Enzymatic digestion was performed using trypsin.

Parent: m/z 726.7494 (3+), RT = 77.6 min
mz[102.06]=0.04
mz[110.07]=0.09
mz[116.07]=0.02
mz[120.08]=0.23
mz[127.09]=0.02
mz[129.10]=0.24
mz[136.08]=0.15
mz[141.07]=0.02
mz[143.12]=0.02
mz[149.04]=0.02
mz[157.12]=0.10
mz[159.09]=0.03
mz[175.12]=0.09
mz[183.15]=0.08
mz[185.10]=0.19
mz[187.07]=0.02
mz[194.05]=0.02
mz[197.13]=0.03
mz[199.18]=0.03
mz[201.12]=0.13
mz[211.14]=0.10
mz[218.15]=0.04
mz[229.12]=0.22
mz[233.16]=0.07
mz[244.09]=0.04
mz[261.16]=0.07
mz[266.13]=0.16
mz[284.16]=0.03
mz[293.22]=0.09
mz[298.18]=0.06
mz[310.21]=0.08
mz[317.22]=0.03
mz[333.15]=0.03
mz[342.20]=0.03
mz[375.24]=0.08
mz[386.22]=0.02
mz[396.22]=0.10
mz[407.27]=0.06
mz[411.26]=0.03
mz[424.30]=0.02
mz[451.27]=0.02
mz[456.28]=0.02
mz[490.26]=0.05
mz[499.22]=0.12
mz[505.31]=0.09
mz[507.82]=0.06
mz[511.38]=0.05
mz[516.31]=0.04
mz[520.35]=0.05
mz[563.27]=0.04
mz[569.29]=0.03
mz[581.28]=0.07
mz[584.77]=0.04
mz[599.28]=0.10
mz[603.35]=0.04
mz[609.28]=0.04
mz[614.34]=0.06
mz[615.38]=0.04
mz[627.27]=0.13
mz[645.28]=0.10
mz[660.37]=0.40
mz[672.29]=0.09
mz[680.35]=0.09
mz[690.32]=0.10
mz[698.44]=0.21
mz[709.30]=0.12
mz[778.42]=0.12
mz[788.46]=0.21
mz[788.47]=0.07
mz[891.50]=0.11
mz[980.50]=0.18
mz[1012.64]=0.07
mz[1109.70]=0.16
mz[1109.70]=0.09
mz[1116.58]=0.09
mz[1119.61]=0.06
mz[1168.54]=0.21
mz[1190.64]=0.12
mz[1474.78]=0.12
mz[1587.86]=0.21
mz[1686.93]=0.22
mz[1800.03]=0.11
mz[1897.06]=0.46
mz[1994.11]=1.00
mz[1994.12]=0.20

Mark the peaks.
175.12 → y1
375.24 → y3
490.26 → y4
603.35 → y5
660.37 → y6
788.46 → y7
507.82 → y9^2
1474.78 → y13
1587.86 → y14
1686.93 → y15
1800.03 → y16
1897.06 → y17
1994.12 → y18
386.22 → y7-NH3^2
891.50 → y16-H2O^2
310.21 → int(PLV)
342.20 → int(DLL)
407.27 → int(PPLV)
520.35 → int(PPLVI)
102.06 → Imm-E

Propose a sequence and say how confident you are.
LAPPLVISEEDLLKGIDSIR
How sure: very high
Next best: none close

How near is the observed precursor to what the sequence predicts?
Calculated m/z 726.7509 implies an error of -2.0 ppm.

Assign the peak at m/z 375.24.
Ion y3 is the peak at m/z 375.24: the last 3 residues (SIR), charge 1+.

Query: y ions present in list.
y1, y3, y4, y5, y6, y7, y9, y13, y14, y15, y16, y17 and y18.

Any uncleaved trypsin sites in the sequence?
The count is 1, after K14.